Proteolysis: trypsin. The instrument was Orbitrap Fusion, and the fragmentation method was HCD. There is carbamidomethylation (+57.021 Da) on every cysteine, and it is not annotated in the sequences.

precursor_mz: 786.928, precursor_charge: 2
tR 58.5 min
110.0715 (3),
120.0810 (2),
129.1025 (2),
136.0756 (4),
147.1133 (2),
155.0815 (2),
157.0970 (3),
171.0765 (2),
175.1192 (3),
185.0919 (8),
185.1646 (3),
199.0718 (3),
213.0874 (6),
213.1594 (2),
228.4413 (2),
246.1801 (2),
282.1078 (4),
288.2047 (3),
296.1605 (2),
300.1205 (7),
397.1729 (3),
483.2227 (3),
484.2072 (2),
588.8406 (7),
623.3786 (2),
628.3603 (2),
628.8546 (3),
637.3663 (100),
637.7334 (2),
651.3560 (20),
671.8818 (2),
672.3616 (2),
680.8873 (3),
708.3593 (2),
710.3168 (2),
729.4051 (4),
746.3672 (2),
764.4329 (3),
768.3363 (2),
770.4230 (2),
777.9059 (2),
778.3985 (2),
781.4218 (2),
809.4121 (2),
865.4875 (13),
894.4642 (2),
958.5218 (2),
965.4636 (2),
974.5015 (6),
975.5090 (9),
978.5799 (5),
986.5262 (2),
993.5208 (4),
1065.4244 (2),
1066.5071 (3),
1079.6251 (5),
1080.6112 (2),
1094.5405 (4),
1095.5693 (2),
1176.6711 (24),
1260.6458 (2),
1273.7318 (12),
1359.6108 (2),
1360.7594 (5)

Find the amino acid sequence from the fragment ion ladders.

With a charge of 2+, the precursor at m/z 786.928 amounts to 1571.841 Da as a neutral molecule.

y ladder from the C-terminus, baseline water + proton = 19.018:
y1 175.1192: +156.1014 = R
y2 288.2047: +113.0855 = L/I
y 651.3560: +363.1513 = a stretch that the mass alone does not identify
y 764.4329: +113.0769 = L/I
y 865.4875: +101.0546 = T
y 978.5799: +113.0924 = L/I
y 1079.6251: +101.0452 = T
y 1176.6711: +97.0460 = P
y 1273.7318: +97.0607 = P
y 1360.7594: +87.0276 = S
Gap from the last y ion to MH+: 212.09 = a gap, perhaps D + P

b ions, from the N-terminus, starting at a proton (1.007):
b2 213.0874: +212.0801 = a gap, perhaps D + P
b3 300.1205: +87.0331 = S
b4 397.1729: +97.0524 = P
b 708.3593: +311.1864 = a stretch that the mass alone does not identify
b 809.4121: +101.0528 = T

Together the steps give (212.0801 Da)SPPTLTL(363.1513 Da)LR, with each open stretch written as its mass. L is written for L/I.

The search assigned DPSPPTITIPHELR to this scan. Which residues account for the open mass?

DP weighs 212.080, for the gap of 212.0801.
PHE weighs 363.154, for the gap of 363.1513.
Whole peptide: calculated 1571.831 Da, measured 1571.841.

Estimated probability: 0.90
What each peak is: 175.12 y1+ +R, 288.20 y2+ +L, 651.36 y5+ +PHE, 764.43 y6+ +I, 865.49 y7+ +T, 978.58 y8+ +I, 1079.63 y9+ +T, 1176.67 y10+ +P, 588.84 y10++, 1273.73 y11+ +P, 637.37 y11++, 1360.76 y12+ +S, 680.89 y12++, 729.41 y13++ +P, 213.09 b2+ +DP, 300.12 b3+ +S, 397.17 b4+ +P, 708.36 b7+ +PTI, 809.41 b8+ +T, 628.36 y11-H2O++, 628.85 y11-NH3++, 671.88 y12-H2O++, 672.36 y12-NH3++, 282.11 b3-H2O+, 185.09 a2+, 777.91 prec-H2O++, 778.40 prec-NH3++, 296.16 PPT internal, 623.38 PPTITI internal, 110.07 imm(H)